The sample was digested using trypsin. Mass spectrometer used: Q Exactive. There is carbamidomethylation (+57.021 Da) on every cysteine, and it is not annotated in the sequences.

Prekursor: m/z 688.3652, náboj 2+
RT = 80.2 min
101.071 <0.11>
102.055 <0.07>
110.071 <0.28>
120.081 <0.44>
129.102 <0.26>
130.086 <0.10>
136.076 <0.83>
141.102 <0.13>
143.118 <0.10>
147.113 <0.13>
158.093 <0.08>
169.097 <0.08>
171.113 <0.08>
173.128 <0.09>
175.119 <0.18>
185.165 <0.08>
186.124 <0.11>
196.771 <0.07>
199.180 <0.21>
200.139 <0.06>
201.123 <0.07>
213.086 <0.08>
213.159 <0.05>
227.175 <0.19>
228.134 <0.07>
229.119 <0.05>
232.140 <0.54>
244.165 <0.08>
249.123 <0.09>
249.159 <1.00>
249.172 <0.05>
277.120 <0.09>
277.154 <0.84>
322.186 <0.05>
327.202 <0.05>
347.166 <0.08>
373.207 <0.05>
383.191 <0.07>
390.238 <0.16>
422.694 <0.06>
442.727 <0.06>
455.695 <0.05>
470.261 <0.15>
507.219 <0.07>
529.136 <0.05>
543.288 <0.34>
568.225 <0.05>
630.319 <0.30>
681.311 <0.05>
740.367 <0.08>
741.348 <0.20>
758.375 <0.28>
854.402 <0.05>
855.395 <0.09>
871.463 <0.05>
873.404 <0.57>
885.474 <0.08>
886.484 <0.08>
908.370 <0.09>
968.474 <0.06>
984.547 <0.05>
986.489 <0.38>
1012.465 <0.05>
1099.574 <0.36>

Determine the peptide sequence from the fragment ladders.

A neutral mass of 1374.716 Da follows from the precursor at m/z 688.3652 with charge 2+.

y ions in order from the C-terminus, measured from water plus a proton (19.018):
y1 175.119: +156.101 = R
y2 232.140: +57.021 = G
y3 347.166: +115.026 = D
y5 543.288: +196.122 = a gap that could be P + V
y6 630.319: +87.031 = S
y7 758.375: +128.056 = Q
y8 873.404: +115.029 = D
y9 986.489: +113.085 = L/I
y10 1099.574: +113.085 = L/I
The last y ion falls 276.15 short of MH+, which corresponds to a gap that could be L/I + Y

The b-ion series, read from the N-terminus, with a start of 1.007 (one proton):
b2 277.154: +276.147 = a gap that could be L/I + Y
b3 390.238: +113.084 = L/I

These steps get as far as (276.147 Da)LLDQS(196.122 Da)DGR, leaving the gaps open. L stands for leucine or isoleucine, which have the same mass.

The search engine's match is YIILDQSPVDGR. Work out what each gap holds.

276.147 = YI (calculated 276.147)
196.122 = PV (calculated 196.121)
Peptide mass: 1374.714 Da (calculated).

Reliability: 99%
Fragment annotation: {"Imm-Q": 101.071, "Imm-Y": 136.076, "y1-NH3": 158.093, "y1": 175.119, "int II-CO": 199.180, "int LD-CO": 201.123, "int II": 227.175, "int LD": 229.119, "y2": 232.140, "a2": 249.159, "b2": 277.154, "y3": 347.166, "b3": 390.238, "int ILDQ": 470.261, "y5": 543.288, "y6": 630.319, "y7-H2O": 740.367, "y7-NH3": 741.348, "y7": 758.375, "y8-H2O": 855.395, "y8": 873.404, "y9-H2O": 968.474, "y9": 986.489, "y10": 1099.574}